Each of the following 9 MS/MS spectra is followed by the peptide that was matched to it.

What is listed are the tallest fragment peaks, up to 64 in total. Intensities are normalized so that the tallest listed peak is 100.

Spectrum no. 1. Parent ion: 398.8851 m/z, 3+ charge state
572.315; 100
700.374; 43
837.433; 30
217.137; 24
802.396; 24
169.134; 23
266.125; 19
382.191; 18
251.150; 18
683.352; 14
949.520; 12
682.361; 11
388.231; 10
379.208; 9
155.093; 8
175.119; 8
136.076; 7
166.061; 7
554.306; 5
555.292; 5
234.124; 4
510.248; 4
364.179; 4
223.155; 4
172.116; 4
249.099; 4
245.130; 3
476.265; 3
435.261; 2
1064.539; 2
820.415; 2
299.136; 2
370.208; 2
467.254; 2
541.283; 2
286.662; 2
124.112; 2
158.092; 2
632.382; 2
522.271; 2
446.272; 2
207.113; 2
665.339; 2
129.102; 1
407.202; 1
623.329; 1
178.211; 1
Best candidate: IMIHQPSGGVR
Match confidence: 99%
Error: -0.4 ppm
Order taken from the database: P6-S7, G8-V10
Assigned peaks: y6 572.315; y7 700.374; y8 837.433; a2 217.137; internal HQ 266.125; internal MIH 382.191; internal IH 251.150; y7-NH3 683.352; y7-H2O 682.361; y4 388.231; internal IHQ 379.208; y1 175.119; y6-H2O 554.306; y6-NH3 555.292; internal MIHQ 510.248; internal IH-CO 223.155; b2 245.130; internal IHQP 476.265; y10-NH3 1064.539; internal PSGG 299.136; y9-NH3 2+ 467.254; y10 2+ 541.283; y6 2+ 286.662; y1-NH3 158.092; b5 623.329

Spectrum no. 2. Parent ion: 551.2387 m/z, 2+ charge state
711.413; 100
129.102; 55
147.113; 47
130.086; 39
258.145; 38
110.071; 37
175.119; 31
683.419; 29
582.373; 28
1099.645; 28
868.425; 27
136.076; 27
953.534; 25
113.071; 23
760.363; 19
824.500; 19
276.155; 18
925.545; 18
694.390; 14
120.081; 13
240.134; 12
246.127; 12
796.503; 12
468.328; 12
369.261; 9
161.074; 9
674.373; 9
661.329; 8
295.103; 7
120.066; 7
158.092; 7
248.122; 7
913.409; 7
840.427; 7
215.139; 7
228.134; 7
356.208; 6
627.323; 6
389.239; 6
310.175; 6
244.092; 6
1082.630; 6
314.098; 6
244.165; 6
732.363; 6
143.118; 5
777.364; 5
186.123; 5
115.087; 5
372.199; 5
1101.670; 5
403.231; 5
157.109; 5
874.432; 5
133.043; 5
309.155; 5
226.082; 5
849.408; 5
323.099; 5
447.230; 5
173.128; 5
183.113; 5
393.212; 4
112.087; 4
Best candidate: GMNQDVM[Oxidation]YK
Match confidence: 90%
Error: -0.2 ppm
Order taken from the database: G1-M2, N3-M7
Assigned peaks: y1-H2O 129.102; y1 147.113; y1-NH3 130.086; imm(Y) 136.076; a2 161.074; y7 913.409; y2 310.175; y7-CH4SO 849.408; y3-CH4SO 393.212

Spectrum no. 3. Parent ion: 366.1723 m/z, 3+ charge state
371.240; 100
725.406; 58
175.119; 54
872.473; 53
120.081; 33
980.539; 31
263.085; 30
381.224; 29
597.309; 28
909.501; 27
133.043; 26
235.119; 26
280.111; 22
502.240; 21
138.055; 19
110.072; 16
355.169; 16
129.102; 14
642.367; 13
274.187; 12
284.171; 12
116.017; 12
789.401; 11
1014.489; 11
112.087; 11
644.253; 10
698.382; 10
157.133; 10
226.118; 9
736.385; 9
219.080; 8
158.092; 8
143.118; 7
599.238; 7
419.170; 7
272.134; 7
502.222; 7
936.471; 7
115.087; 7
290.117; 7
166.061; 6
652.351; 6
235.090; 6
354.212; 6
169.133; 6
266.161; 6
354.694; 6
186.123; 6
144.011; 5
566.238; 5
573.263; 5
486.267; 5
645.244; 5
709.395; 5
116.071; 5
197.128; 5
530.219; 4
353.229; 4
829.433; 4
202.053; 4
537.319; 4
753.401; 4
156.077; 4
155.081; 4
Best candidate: C[Carbamidomethyl]FM[Oxidation]RDPVR
Match confidence: 99%
Error: -0.3 ppm
Order taken from the database: none
Assigned peaks: y3 371.240; y6-CH4SO 725.406; y1 175.119; y7-CH4SO 872.473; imm(F) 120.081; a1 133.043; a2 280.111; y5 642.367; y2 274.187; y6 789.401; imm(R-NH3) 112.087; y1-NH3 158.092; internal M[Oxidation]RD 419.170; y7 936.471; y3-NH3 354.212; y3 2+ 186.123; internal FM[Oxidation]RD 566.238; y4 486.267; y3-H2O 353.229

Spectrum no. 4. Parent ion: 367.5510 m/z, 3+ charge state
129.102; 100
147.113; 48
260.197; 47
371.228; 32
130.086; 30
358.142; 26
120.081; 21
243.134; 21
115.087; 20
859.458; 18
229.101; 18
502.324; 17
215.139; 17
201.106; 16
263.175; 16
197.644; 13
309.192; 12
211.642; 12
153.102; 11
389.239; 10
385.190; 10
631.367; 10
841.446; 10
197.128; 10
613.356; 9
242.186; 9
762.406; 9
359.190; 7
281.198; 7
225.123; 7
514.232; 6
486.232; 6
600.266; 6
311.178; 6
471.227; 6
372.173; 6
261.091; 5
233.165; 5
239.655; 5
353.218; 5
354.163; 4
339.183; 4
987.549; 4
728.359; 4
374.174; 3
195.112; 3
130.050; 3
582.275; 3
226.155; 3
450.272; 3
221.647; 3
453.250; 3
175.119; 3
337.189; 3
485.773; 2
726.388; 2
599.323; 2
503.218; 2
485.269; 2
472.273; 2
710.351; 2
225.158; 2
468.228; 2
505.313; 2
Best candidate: LKPMELELK
Match confidence: 99%
Error: +0.0 ppm
Order taken from the database: none
Assigned peaks: y1-H2O 129.102; y1 147.113; y2 260.197; y3-H2O 371.228; y1-NH3 130.086; internal PME 358.142; y7 859.458; y4 502.324; y3 389.239; y5 631.367; b7 841.446; y5-H2O 613.356; b2 242.186; y6 762.406; internal PMELE 600.266; internal PMEL 471.227; y8 987.549; internal MEL 374.174; b4-NH3 453.250; b5 599.323; internal MELE 503.218; b2-NH3 225.158

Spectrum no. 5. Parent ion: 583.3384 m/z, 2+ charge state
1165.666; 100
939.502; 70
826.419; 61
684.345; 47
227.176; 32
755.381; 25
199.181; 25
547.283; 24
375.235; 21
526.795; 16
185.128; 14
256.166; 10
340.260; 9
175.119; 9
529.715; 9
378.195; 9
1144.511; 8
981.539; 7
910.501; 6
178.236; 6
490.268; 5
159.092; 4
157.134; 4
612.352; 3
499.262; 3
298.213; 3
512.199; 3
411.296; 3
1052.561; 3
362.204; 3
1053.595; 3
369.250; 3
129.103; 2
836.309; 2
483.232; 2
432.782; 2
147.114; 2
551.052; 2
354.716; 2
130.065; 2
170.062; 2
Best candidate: LAAANLLHQSK
Match confidence: 90%
Error: +0.6 ppm
Organism: Trichoplusia ni
Order taken from the database: A4-L6, Q9-S10
Assigned peaks: prec 1165.666; y10 2+ 526.795; b2 185.128; b3 256.166; y9 981.539; y8 910.501; a2 157.134; y5 612.352; y4 499.262; y3 362.204; y1-H2O 129.103; y1 147.114

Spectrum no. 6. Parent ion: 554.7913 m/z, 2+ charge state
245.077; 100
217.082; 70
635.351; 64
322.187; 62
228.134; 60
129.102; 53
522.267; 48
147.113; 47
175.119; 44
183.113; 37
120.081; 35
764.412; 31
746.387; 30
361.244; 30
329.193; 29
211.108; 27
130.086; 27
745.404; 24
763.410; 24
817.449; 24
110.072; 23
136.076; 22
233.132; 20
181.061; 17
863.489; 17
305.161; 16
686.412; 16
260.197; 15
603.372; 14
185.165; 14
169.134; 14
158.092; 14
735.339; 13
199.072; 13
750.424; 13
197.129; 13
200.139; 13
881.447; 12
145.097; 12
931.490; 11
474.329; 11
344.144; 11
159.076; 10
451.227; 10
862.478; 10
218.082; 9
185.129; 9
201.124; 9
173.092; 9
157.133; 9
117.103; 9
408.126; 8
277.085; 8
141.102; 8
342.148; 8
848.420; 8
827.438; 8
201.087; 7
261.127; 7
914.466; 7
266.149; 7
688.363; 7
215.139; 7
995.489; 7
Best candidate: LNMM[Oxidation]EITLK
Match confidence: 90%
Could also be: LNM[Oxidation]MEITLK, probability 5%
The site of the modification is ambiguous.
Error: +1.1 ppm
Order taken from the database: M3-M4
Assigned peaks (top candidate): b2 228.134; y1-H2O 129.102; y1 147.113; y3 361.244; b2-NH3 211.108; y1-NH3 130.086; y7-CH4SO 817.449; y6-CH4SO 686.412; y2 260.197; y5 603.372; a2 200.139; y7 881.447; y8-CH4SO 931.490; y4 474.329; b3-NH3 342.148; y8 995.489

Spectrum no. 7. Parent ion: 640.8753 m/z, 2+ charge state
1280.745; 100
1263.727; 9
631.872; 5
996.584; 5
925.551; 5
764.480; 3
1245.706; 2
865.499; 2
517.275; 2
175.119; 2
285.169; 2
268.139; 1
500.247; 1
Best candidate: QRAPVVLPSASR
Match confidence: 90%
Error: -0.0 ppm
Order taken from the database: Q1-R2, P4-L7, P8-S11
Assigned peaks: prec 1280.745; prec-H2O 2+ 631.872; y10 996.584; y9 925.551; b7 764.480; y5 517.275; y1 175.119; b2 285.169; b2-NH3 268.139; y5-NH3 500.247

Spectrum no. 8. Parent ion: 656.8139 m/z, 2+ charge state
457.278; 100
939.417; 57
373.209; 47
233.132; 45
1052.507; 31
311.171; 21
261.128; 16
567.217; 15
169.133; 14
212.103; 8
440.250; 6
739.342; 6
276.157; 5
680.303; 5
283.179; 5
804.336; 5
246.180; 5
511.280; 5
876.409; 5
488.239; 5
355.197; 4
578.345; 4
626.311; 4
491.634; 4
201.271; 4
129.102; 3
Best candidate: M[Oxidation]LLAENHDPEK
Match confidence: 99%
Error: +0.3 ppm
Organism: Trichoplusia ni
Order taken from the database: M1-L2, A4-E5, N6-H7, E10-K11
Assigned peaks: y8 939.417; y3 373.209; a2 233.132; y9 1052.507; b2 261.128; y6 739.342; y2 276.157; y4 488.239; y3-H2O 355.197; y1-H2O 129.102

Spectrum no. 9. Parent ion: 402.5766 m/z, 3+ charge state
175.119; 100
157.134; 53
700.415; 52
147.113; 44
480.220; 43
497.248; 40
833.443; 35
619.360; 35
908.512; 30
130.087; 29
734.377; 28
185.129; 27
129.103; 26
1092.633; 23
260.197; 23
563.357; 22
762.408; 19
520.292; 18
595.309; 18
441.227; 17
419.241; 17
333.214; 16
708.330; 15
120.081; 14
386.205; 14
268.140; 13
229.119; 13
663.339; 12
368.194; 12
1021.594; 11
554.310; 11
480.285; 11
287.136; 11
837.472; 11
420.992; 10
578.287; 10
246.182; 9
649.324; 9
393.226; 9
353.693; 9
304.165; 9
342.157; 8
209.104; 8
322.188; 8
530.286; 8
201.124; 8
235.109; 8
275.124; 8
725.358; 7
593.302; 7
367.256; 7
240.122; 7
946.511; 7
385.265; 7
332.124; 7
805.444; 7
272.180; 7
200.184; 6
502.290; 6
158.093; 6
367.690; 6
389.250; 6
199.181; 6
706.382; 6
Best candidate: IALAHHGFVLK
Match confidence: 99%
Error: -0.1 ppm
Organism: Trichoplusia ni
Order taken from the database: G7-V9
Assigned peaks: a2 157.134; y6 700.415; y1 147.113; y8 908.512; y1-NH3 130.087; b2 185.129; y1-H2O 129.103; y10 1092.633; y2 260.197; y5 563.357; internal HGFV 441.227; y7 2+ 419.241; imm(F) 120.081; y9 1021.594; y7 837.472; internal ALAH 393.226; internal GFV 304.165; internal HGF 342.157; b6 2+ 322.188

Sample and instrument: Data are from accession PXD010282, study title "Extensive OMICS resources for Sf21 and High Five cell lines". Species listed for the study: Spodoptera frugiperda and Trichoplusia ni. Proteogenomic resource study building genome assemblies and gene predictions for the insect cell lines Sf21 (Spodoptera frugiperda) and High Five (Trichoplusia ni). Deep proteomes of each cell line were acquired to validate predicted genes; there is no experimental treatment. Digestion protease: trypsin. Processing: isotope clusters collapsed and converted to charge 1; other peaks left as measured.